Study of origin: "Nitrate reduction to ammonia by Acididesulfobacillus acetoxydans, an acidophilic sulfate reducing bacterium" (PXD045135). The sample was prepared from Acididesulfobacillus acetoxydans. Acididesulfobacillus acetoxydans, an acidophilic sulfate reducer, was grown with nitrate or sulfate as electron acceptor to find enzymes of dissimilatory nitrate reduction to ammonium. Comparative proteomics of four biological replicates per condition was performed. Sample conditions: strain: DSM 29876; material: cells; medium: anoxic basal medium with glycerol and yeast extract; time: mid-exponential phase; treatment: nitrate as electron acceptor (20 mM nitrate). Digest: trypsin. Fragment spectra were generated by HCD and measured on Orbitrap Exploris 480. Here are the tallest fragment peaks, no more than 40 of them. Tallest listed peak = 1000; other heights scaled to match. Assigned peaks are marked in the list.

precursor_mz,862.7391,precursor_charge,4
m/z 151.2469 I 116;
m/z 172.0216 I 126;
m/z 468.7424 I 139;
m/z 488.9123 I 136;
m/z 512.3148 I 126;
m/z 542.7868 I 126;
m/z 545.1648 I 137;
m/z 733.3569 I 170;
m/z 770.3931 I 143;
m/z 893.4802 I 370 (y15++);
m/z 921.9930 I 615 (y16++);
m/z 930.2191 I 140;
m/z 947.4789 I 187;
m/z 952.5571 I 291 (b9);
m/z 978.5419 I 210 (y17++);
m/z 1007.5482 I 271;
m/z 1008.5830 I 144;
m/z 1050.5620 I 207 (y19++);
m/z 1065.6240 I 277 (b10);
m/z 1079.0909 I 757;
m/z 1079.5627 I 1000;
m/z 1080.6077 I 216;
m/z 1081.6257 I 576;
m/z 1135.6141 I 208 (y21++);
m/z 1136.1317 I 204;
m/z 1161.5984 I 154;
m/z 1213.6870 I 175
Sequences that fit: {"KISQVPELGIILGSGLGPLAEVVENRTEIPYR": "uncertain, 60%"}
Measured neutral mass: 3446.927 Da